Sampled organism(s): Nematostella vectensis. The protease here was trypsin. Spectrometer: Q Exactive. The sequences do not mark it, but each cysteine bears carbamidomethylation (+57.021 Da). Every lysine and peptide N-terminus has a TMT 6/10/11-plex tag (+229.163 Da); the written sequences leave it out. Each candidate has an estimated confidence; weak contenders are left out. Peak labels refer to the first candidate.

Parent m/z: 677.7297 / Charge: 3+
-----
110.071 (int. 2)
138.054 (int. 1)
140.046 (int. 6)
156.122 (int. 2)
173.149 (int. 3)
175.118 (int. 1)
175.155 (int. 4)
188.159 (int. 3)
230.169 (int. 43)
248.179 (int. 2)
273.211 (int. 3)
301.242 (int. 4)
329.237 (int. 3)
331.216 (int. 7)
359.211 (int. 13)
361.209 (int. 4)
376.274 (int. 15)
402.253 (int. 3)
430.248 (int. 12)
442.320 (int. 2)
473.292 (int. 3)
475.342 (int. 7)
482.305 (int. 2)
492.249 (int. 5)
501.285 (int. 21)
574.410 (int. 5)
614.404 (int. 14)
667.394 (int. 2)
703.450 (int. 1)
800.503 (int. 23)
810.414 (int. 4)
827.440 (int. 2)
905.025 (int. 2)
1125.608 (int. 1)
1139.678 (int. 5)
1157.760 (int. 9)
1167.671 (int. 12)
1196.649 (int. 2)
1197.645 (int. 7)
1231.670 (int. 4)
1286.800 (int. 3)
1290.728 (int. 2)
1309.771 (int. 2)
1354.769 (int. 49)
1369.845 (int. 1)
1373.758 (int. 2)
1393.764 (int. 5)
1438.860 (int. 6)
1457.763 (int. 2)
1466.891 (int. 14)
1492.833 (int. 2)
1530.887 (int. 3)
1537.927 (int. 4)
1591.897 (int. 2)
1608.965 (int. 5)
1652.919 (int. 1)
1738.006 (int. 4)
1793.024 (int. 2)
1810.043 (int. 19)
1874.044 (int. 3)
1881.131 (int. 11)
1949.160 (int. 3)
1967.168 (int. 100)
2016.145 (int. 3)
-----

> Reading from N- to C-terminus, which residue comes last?
Lysine, i.e. K.

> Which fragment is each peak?
  376.27 y(1)
  475.34 y(2)
  574.41 y(3)
  703.45 y(4)
  800.50 y(5)
  1157.76 y(6)
  1286.80 y(7)
  1530.89 y(9)
  359.21 b(1)
  430.25 b(2)
  501.29 b(3)
  1231.67 b(7)
  1457.76 b(9)
  1369.85 y(8)-CH4SO
  1466.89 y(9)-CH4SO
  1537.93 y(10)-CH4SO
  1608.97 y(11)-CH4SO
  810.41 b(6)-CH4SO
  1167.67 b(7)-CH4SO
  1393.76 b(9)-CH4SO
  1492.83 b(10)-CH4SO
  1591.90 b(11)-CH4SO
  331.22 a(1)
  402.25 a(2)
  473.29 a(3)
  230.17 tag ion

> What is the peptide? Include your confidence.
1. EAAPM(ox)EKPEVVK [confident, 99%]

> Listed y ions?
y1, y2, y3, y4, y5, y6, y7 and y9.

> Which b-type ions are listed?
b1, b2, b3, b7 and b9.